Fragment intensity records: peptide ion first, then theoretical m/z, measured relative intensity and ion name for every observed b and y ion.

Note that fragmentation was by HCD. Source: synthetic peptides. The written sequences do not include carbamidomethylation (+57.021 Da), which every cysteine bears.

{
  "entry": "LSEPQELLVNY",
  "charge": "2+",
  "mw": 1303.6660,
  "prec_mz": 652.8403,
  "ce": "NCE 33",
  "peaks": [[182.081, 100, "y1"], [201.123, 20, "b2"], [296.124, 93, "y2"], [395.193, 20, "y3"], [684.320, 39, "b6"], [797.404, 64, "b7"], [910.488, 32, "b8"]]
}

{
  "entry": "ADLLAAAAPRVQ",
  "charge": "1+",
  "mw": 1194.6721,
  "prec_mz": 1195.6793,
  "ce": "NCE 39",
  "peaks": [[147.076, 11, "y1"], [187.071, 7, "b2"], [246.145, 24, "y2"], [300.155, 100, "b3"], [402.246, 2, "y3"], [413.239, 46, "b4"], [484.277, 54, "b5"], [499.299, 44, "y4"], [555.314, 45, "b6"], [570.336, 14, "y5"], [626.351, 21, "b7"], [641.373, 9, "y6"], [697.388, 5, "b8"], [712.410, 9, "y7"], [783.447, 6, "y8"], [896.531, 5, "y9"], [950.542, 19, "b10"], [1009.615, 82, "y10"], [1049.610, 3, "b11"], [1124.642, 2, "y11"]]
}

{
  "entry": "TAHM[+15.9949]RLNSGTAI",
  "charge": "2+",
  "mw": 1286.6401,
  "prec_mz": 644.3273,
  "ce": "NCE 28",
  "peaks": [[132.102, 6, "y1"], [173.092, 9, "b2"], [203.139, 16, "y2"], [304.187, 3, "y3"], [310.151, 18, "b3"], [361.208, 2, "y4"], [420.711, 6, "b7^2"], [448.240, 4, "y5"], [464.227, 9, "b8^2"], [492.738, 35, "b9^2"], [543.261, 96, "b10^2"], [558.285, 97, "y10^2"], [562.283, 4, "y6"], [578.780, 100, "b11^2"], [593.803, 8, "y11^2"], [675.367, 1, "y7"], [726.372, 7, "b6"], [831.468, 7, "y8"], [840.414, 11, "b7"], [927.447, 3, "b8"], [978.504, 13, "y9"], [984.468, 6, "b9"], [1085.516, 8, "b10"], [1115.563, 5, "y10"], [1156.553, 6, "b11"]]
}

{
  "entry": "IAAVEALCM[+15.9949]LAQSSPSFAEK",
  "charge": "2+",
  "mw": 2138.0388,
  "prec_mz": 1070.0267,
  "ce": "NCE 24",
  "peaks": [[256.166, 22, "b3"], [276.155, 16, "y2"], [347.193, 16, "y3"], [355.234, 15, "b4"], [494.261, 16, "y4"], [555.314, 54, "b6"], [668.398, 21, "b7"], [678.346, 100, "y6"], [765.378, 47, "y7"], [828.428, 14, "b8"], [852.410, 81, "y8"], [892.913, 15, "y16^2"], [942.448, 20, "y17^2"], [975.464, 37, "b9"], [980.468, 67, "y9"], [1051.505, 57, "y10"], [1088.548, 29, "b10"], [1159.585, 29, "b11"], [1164.589, 16, "y11"], [1287.644, 29, "b12"], [1311.625, 39, "y12"], [1471.656, 58, "y13"], [1584.740, 23, "y14"], [1784.819, 43, "y16"]]
}

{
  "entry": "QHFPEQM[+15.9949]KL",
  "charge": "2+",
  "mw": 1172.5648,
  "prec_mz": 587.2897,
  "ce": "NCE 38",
  "peaks": [[132.102, 5, "y1"], [260.197, 59, "y2"], [266.125, 100, "b2"], [407.232, 27, "y3"], [413.193, 64, "b3"], [535.291, 17, "y4"], [639.289, 18, "b5"], [664.333, 8, "y5"], [761.386, 69, "y6"], [767.347, 9, "b6"], [908.455, 25, "y7"]]
}

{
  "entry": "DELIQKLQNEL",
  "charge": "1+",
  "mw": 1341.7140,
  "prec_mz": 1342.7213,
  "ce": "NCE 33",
  "peaks": [[245.077, 40, "b2"], [358.161, 100, "b3"], [375.187, 2, "y3"], [471.245, 44, "b4"], [503.246, 3, "y4"], [599.304, 15, "b5"], [616.330, 3, "y5"], [727.398, 13, "b6"], [744.425, 33, "y6"], [840.483, 53, "b7"], [872.484, 11, "y7"], [968.541, 19, "b8"], [985.568, 4, "y8"], [1082.584, 6, "b9"], [1098.652, 2, "y9"], [1211.627, 4, "b10"], [1227.694, 1, "y10"]]
}